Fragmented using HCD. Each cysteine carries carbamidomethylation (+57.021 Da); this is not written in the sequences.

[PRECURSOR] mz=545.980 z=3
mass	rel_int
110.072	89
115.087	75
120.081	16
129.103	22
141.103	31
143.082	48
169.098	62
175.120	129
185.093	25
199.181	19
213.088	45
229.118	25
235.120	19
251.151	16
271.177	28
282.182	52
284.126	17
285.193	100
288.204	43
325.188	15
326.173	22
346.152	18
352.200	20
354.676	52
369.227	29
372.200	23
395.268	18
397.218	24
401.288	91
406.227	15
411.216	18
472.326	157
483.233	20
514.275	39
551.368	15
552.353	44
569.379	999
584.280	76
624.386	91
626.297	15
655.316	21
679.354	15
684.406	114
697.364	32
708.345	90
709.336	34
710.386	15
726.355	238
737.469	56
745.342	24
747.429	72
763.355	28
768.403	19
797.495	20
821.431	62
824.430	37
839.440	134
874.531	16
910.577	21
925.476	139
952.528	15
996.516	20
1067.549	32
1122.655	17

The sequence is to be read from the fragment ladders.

Since the precursor at m/z 545.980 has charge 3+, its neutral mass is 1634.918 Da.

y series, C-terminal end first, starting from the mass of water plus a proton (19.018):
y1 175.120: +156.102 = R
y2 288.204: +113.084 = L/I
y3 401.288: +113.084 = L/I
y4 472.326: +71.038 = A
y5 569.379: +97.053 = P
y6 684.406: +115.027 = D
y7 797.495: +113.089 = L/I
y8 910.577: +113.082 = L/I
y10 1122.655: +212.078 = tentatively D + P, order unknown
Last y ion to MH+: 513.27 = a stretch that the mass alone does not identify

Beginning at a proton (1.007), read the b ions from the N-terminus:
b2 143.082: +142.075 = possibly A + A
b ion 514.275: +371.193 = a stretch that the mass alone does not identify
b ion 726.355: +212.080 = tentatively D + P, order unknown
b ion 839.440: +113.085 = L/I
b ion 952.528: +113.088 = L/I
b ion 1067.549: +115.021 = D

That gives [142.075 Da][371.193 Da][212.080 Da]LLDPALLR; these steps do not settle the rest. Each L may be isoleucine.

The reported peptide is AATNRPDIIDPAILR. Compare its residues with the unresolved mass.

The gap of 142.075 is AA, calculated 142.074.
The gap of 371.193 is TNR, calculated 371.192.
The gap of 212.080 is PD, calculated 212.080.
Calculated mass 1634.910 Da; observed 1634.918 Da.

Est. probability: 0.99
Identified fragments:
115.09	a2
141.10	internal PA-CO
143.08	b2
169.10	internal PA
175.12	y1
185.09	internal PD-CO
213.09	internal PD
229.12	internal DI
271.18	y2-NH3
282.18	internal PAI
284.13	internal DPA
285.19	y5++
288.20	y2
326.17	internal PDI
354.68	b7-H2O++
372.20	internal TNR
395.27	internal PAIL
401.29	y3
411.22	b8-H2O++
472.33	y4
483.23	internal NRPD
514.28	b5
552.35	y5-NH3
569.38	y5
684.41	y6
708.35	b7-H2O
726.36	b7
747.43	y13++
797.50	y7
821.43	b8-H2O
839.44	b8
910.58	y8
952.53	b9
1067.55	b10
1122.66	y10